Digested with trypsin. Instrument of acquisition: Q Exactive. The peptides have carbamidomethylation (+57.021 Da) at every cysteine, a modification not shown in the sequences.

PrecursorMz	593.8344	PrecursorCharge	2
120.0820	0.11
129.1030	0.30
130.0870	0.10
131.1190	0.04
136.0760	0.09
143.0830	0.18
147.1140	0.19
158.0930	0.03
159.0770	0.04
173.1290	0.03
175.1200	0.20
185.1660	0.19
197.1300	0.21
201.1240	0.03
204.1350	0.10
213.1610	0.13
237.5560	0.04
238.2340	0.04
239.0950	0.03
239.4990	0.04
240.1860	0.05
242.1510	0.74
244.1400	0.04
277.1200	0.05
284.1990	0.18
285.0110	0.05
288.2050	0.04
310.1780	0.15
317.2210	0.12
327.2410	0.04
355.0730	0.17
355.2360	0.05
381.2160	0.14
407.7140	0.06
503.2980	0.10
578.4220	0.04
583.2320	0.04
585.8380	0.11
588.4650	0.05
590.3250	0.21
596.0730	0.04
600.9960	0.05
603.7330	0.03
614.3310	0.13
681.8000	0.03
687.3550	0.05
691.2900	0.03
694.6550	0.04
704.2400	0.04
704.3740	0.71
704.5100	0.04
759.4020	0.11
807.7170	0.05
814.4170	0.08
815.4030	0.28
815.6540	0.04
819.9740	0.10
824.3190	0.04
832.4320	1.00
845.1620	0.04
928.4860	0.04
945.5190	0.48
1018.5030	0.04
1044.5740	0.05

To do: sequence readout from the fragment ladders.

Precursor m/z = 593.8344, charge = 2+, neutral mass = 1185.654 Da.

y-ion ladder, read starting at the C-terminus, from H2O plus a proton (19.018):
y1 175.1200: +156.1022 = R
y2 288.2050: +113.0850 = L/I
y4 503.2980: +215.0930 = maybe N + T, or Q + S; order not shown
y5 590.3250: +87.0270 = S
y6 704.3740: +114.0490 = N
y7 832.4320: +128.0580 = Q
y8 945.5190: +113.0870 = L/I
y9 1044.5740: +99.0550 = V
Mass difference, last y ion to MH+: 142.09 = possibly A + A

Stepping through the b ions from the N-terminus, beginning from a proton (1.007):
b2 143.0830: +142.0757 = possibly A + A
b3 242.1510: +99.0680 = V
b4 355.2360: +113.0850 = L/I

So far the sequence reads (142.0757 Da)VLQNS(215.0930 Da)LR, with masses in place of the unread parts. L is written for L/I.

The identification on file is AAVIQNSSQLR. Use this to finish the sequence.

Gap 142.0757 -> AA (142.074)
Gap 215.0930 -> SQ (215.091)
Whole peptide: calculated 1185.647 Da, measured 1185.654.

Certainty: 99%
Labelled peaks: y1 +R at 175.1200, y2 +L at 288.2050, y4 +SQ at 503.2980, y5 +S at 590.3250, y6 +N at 704.3740, y7 +Q at 832.4320, y8 +I at 945.5190, y9 +V at 1044.5740, b2 +AA at 143.0830, b3 +V at 242.1510, b4 +I at 355.2360, y1-NH3 at 158.0930, y7-H2O at 814.4170, y7-NH3 at 815.4030, y7-H2O(2+) at 407.7140, y8-NH3 at 928.4860, a4 at 327.2410, int VI-CO at 185.1660, int VI at 213.1610, int AVI at 284.1990